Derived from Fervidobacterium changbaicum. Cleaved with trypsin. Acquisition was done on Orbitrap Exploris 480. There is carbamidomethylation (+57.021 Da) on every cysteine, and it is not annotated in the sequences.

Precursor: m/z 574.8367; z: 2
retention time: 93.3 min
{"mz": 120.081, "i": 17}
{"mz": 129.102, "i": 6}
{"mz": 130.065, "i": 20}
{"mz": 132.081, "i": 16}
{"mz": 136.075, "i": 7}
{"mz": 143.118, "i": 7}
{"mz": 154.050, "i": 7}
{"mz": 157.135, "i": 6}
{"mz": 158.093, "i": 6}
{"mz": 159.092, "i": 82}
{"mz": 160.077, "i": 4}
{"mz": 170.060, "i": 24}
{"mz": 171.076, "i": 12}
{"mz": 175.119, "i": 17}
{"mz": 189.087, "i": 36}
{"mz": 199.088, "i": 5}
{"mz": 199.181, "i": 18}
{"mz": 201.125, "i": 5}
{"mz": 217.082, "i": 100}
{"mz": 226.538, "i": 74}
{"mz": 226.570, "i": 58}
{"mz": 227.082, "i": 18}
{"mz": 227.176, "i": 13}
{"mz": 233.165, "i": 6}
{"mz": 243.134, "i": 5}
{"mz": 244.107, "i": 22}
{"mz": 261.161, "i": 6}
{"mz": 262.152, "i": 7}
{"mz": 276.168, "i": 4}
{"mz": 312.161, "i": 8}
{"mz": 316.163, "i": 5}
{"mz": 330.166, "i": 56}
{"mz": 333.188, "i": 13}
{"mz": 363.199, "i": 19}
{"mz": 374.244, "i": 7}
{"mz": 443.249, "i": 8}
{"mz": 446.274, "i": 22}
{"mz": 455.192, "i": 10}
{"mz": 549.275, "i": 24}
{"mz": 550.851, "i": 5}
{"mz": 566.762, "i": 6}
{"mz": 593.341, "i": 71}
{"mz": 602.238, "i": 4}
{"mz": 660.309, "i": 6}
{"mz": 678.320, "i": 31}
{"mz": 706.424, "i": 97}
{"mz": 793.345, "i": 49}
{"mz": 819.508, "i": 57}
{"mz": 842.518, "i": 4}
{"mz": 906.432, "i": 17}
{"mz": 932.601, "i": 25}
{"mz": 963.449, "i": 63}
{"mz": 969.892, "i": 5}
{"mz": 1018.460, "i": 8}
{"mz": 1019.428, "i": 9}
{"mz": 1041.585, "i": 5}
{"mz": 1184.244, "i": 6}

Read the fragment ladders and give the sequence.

Precursor (2+) at m/z 574.8367: neutral mass 1147.659 Da.

Here is the y series, read from the C-terminus and starting from water plus a proton (19.018):
y1 175.119: +156.101 = R
y2 262.152: +87.033 = S
y3 333.188: +71.036 = A
y4 446.274: +113.086 = L/I
y5 593.341: +147.067 = F
y6 706.424: +113.083 = L/I
y7 819.508: +113.084 = L/I
y8 932.601: +113.093 = L/I
Last y ion to whole peptide (MH+): 216.07 = a gap (could be D + T, or E + S, in either order)

The b ions, taken from the N-terminus, build up from a proton (1.007):
b2 217.082: +216.075 = a gap (could be D + T, or E + S, in either order)
b3 330.166: +113.084 = L/I
b4 443.249: +113.083 = L/I

Reading, N- to C-terminus: {216.075}LLLFLASR (unresolved stretches are given as masses). L stands for leucine or isoleucine, which have the same mass.

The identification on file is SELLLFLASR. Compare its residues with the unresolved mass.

216.075: SE, 216.075 by calculation
Whole peptide: calculated 1147.660 Da, measured 1147.659.

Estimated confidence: high, 99%
Annotation: 175.119 = y1; 262.152 = y2; 333.188 = y3; 446.274 = y4; 593.341 = y5; 706.424 = y6; 819.508 = y7; 932.601 = y8; 217.082 = b2; 330.166 = b3; 443.249 = b4; 158.093 = y1-NH3; 316.163 = y3-NH3; 189.087 = a2; 199.181 = internal LL-CO; 227.176 = internal LL; 233.165 = internal LF-CO; 243.134 = internal EL; 261.161 = internal LF; 374.244 = internal LLF; 120.081 = imm(F)